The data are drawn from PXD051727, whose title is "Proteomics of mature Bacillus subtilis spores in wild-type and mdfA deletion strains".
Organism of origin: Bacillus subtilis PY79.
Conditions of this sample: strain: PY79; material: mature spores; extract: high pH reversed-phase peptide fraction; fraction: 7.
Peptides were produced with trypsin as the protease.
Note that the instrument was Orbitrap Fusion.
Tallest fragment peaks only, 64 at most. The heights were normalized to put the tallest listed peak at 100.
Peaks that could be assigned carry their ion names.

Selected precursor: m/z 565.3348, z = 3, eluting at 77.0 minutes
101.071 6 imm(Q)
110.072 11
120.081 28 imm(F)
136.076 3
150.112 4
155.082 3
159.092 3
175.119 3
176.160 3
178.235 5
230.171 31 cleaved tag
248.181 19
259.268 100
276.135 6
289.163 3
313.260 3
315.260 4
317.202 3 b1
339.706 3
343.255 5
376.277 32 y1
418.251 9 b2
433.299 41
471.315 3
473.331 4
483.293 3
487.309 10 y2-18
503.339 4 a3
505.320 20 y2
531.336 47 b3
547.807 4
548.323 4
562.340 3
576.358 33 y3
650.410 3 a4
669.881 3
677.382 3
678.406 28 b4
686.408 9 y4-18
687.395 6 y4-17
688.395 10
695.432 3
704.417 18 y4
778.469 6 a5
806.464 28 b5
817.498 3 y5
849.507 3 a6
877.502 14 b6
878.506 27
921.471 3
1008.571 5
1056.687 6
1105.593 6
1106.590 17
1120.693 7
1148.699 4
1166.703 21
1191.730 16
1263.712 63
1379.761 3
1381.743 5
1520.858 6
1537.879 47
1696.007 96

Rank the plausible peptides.
(tmt)-STLFQALQAEK(tmt)
Estimated probability: 99%

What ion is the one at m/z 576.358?
m/z 576.358 represents y3, namely the last 3 residues (AEK), charge 1+.